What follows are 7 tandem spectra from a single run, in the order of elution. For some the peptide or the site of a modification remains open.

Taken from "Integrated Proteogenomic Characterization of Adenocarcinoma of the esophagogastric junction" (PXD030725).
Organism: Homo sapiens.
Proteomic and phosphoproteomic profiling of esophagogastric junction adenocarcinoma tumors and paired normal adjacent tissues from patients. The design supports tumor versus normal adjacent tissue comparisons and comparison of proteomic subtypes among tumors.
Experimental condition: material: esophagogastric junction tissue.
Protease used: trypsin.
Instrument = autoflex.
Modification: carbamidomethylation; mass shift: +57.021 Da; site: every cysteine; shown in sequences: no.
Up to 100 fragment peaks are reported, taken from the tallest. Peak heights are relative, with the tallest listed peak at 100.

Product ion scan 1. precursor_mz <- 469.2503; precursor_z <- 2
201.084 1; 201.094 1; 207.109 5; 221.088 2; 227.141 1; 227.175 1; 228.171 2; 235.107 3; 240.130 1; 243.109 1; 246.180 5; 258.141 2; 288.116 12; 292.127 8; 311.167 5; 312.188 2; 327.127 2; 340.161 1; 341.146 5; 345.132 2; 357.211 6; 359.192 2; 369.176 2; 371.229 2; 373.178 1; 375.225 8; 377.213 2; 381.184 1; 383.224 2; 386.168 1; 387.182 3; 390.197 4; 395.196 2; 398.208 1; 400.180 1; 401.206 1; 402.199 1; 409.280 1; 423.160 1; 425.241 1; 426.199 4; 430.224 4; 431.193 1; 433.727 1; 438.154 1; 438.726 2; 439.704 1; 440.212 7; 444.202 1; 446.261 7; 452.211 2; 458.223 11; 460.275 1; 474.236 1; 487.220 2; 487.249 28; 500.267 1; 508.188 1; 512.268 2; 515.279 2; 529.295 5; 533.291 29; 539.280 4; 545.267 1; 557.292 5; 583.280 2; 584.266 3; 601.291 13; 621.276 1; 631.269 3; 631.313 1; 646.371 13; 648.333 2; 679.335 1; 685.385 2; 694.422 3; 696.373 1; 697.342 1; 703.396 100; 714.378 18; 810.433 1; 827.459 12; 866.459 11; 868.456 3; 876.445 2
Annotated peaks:
mz,ion
703.396,y7
533.291,y5
646.371,y6
288.116,int SAE
866.459,y8
375.225,y3
292.127,b3
446.261,y4
357.211,y3-H2O
246.180,y2
235.107,b2
685.385,y7-H2O
515.279,y5-H2O
258.141,y5-H2O²⁺
228.171,y2-H2O
201.084,int AE
474.236,b5-H2O
545.267,b6-H2O
Likeliest peptide: AYGLSAEVK
Match confidence: confident

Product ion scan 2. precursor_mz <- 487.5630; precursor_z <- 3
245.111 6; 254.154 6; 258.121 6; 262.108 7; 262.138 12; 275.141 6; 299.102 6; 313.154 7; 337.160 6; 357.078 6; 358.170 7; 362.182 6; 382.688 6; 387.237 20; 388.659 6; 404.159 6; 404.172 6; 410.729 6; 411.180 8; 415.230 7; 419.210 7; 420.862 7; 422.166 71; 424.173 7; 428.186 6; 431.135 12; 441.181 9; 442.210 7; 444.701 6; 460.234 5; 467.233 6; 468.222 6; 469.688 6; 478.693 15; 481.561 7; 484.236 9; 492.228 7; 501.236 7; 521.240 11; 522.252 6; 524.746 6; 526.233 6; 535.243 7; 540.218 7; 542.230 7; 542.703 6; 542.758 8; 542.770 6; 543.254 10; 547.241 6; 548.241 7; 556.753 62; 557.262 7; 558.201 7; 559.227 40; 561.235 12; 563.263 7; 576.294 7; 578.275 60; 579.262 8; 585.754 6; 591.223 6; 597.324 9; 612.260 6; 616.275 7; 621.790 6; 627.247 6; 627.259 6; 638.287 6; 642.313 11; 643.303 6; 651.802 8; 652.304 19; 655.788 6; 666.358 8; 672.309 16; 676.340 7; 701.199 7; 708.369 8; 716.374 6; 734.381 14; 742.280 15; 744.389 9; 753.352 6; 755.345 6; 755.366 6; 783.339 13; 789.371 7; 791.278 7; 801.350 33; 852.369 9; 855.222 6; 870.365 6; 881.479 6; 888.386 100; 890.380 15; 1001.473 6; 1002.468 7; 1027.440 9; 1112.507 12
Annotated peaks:
mz,ion
888.386,y7
422.166,y3
578.275,y10²⁺
559.227,y4
801.350,y6
672.309,y5
783.339,y6-H2O
262.138,y2
642.313,b7-H2O
411.180,int LHC
651.802,y11²⁺
542.758,y9²⁺
415.230,int FAT[Dehydrated]L
492.228,y8-H2O²⁺
442.210,b5-H2O
540.218,int ELHC
481.561,precursor-H2O³⁺
1002.468,y8 M+1
501.236,y8²⁺
789.371,b8
870.365,y7-H2O
245.111,y2-NH3
444.701,y7²⁺
1001.473,y8
404.159,y3-H2O
643.303,y11-NH3²⁺
Likeliest peptide: GTFAT[Dehydrated]LSELHCDK
Match confidence: fairly confident

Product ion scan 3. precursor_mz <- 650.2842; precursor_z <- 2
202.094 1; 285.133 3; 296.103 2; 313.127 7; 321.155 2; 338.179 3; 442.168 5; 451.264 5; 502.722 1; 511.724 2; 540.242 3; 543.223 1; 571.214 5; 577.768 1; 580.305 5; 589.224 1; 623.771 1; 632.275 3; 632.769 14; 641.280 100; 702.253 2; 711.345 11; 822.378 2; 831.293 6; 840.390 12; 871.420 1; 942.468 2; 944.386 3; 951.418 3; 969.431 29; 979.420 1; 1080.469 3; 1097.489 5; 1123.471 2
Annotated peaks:
mz,ion
641.280,precursor-H2O²⁺
969.431,y7
840.390,y6
711.345,y5
313.127,b2-H2O
831.293,b6-H2O
571.214,b4-H2O
1097.489,y8
442.168,b3-H2O
451.264,y3
580.305,y4
540.242,y8-H2O²⁺
1080.469,y8-NH3
951.418,y7-H2O
944.386,b7-H2O
338.179,y2
702.253,b5-H2O
822.378,y6-H2O
321.155,y2-NH3
589.224,b4
Likeliest peptide: W[Oxidation]QEEMELYR
Match confidence: fairly confident

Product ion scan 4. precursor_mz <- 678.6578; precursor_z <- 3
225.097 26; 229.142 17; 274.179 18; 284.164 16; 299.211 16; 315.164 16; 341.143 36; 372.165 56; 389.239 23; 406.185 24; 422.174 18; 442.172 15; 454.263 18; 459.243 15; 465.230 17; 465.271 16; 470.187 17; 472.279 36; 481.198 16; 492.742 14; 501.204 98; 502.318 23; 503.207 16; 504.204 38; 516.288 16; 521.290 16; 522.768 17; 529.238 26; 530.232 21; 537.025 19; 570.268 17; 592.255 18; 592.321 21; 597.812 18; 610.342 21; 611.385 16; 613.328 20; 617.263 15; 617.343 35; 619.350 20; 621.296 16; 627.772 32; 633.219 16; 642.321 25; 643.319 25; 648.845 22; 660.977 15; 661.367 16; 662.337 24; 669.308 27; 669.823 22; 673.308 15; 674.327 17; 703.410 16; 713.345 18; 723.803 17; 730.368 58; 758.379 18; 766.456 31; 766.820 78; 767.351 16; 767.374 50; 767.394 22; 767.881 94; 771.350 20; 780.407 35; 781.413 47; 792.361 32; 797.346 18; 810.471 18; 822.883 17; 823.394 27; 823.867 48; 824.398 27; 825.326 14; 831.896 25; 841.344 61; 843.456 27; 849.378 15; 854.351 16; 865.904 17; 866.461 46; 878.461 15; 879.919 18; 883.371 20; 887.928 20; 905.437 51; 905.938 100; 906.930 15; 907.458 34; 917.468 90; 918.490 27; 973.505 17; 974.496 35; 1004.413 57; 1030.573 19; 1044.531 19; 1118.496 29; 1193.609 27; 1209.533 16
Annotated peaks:
mz,ion
905.938,y14²⁺ M+1
501.204,b4
917.468,y7
766.820,b12²⁺
841.344,b7
1004.413,b8
372.165,b3
905.437,y14²⁺
767.374,y12²⁺
504.204,int PNEY
341.143,int EPN
780.407,y6
617.343,y5
627.772,b10²⁺
1193.609,y9
823.394,y13-NH3²⁺
529.238,int IHYD
225.097,b2
831.896,y13²⁺
389.239,y3
502.318,y4
1030.573,y8
879.919,b14²⁺
758.379,y12-H2O²⁺
470.187,int EPNE
822.883,y13-H2O²⁺
459.243,y7²⁺
Likeliest peptide: SHFEPNEYIHYDLLEK
Match confidence: confident

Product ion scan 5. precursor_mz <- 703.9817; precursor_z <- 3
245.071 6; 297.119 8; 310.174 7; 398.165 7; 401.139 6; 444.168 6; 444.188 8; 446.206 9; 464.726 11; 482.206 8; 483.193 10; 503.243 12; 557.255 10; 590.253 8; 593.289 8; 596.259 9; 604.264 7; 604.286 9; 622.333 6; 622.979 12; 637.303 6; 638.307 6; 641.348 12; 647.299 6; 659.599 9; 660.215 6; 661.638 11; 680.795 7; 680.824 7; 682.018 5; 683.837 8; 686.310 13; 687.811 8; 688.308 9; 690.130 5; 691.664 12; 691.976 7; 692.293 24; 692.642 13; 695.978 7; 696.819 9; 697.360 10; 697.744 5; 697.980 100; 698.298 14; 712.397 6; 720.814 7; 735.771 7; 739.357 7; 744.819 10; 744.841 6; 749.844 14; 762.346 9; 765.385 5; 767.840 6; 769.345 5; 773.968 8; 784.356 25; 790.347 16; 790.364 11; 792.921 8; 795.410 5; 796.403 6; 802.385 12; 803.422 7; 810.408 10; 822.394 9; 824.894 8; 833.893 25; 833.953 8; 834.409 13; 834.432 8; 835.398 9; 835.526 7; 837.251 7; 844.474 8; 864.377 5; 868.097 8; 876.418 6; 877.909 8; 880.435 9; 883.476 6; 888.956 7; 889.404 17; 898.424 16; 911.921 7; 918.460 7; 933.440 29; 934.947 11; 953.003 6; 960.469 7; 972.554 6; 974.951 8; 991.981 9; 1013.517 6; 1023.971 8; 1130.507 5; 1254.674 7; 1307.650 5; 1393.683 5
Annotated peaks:
mz,ion
697.980,precursor-H2O³⁺
933.440,y18²⁺
784.356,y15²⁺
833.893,y16²⁺
889.404,y17-NH3²⁺
698.298,precursor-NH3³⁺
503.243,y5
790.364,y8
604.286,y6
596.259,b6-H2O
824.894,y16-H2O²⁺
245.071,b2
444.168,b4
Likeliest peptide: EDAQVAAEILEIADTPSGDK with a calcium ion in place of two protons (+37.947 Da) (unlocalised)
Match confidence: tentative

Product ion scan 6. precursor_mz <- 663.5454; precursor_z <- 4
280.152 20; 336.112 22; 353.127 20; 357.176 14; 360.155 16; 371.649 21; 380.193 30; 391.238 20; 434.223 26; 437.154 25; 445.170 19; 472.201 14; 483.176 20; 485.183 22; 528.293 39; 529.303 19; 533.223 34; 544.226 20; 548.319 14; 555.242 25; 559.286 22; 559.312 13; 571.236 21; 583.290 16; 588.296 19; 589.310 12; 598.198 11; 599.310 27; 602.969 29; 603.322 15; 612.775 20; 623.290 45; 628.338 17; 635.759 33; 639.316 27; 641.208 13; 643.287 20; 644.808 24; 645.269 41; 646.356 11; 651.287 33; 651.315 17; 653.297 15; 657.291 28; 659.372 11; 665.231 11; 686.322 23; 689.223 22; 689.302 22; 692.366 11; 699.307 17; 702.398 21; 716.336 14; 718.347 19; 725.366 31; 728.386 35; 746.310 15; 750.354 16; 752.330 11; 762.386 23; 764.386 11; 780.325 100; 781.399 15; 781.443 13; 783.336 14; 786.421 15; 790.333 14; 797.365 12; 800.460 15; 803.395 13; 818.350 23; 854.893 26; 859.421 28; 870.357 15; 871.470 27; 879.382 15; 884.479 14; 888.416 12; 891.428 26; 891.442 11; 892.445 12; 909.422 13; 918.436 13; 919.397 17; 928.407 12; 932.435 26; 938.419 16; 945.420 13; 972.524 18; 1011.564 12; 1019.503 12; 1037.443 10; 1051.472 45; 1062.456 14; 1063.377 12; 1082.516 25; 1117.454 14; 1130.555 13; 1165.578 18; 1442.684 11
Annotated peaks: -
Likeliest peptide: no confident match

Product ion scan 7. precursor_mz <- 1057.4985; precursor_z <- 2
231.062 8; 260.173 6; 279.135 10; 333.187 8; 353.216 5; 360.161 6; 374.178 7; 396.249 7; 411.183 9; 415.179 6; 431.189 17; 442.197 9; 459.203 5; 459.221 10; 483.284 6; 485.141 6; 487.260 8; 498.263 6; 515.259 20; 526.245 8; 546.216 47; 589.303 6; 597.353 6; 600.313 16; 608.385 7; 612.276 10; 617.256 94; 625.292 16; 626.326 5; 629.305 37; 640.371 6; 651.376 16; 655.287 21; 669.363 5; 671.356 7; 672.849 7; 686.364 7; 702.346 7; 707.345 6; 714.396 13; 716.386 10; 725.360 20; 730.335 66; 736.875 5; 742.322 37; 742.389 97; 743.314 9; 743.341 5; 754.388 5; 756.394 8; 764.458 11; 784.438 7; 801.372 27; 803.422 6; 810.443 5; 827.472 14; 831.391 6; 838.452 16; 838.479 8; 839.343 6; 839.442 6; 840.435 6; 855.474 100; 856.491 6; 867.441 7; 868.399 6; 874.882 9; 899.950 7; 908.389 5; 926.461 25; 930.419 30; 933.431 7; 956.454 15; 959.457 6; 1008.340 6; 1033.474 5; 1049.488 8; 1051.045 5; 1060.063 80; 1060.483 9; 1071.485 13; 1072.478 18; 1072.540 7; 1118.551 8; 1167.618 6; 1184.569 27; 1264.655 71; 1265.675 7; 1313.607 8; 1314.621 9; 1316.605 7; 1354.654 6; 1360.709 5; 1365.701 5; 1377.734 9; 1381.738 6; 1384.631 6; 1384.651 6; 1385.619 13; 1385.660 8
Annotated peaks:
mz,ion
617.256,b6
730.335,b7
546.216,b5
742.322,y6
930.419,b9
801.372,b8
1184.569,y10
655.287,y5
431.189,b4
956.454,y8
1071.485,y9
1314.621,y11 M+1
1385.660,y12 M+1
526.245,y4
1313.607,y11
702.346,a7
415.179,int DDAI
1354.654,b13-H2O
1384.651,y12
Likeliest peptide: [Delta:H(2)C(2)]-AAFDDAIAELDTLSEESYK
Match confidence: fairly confident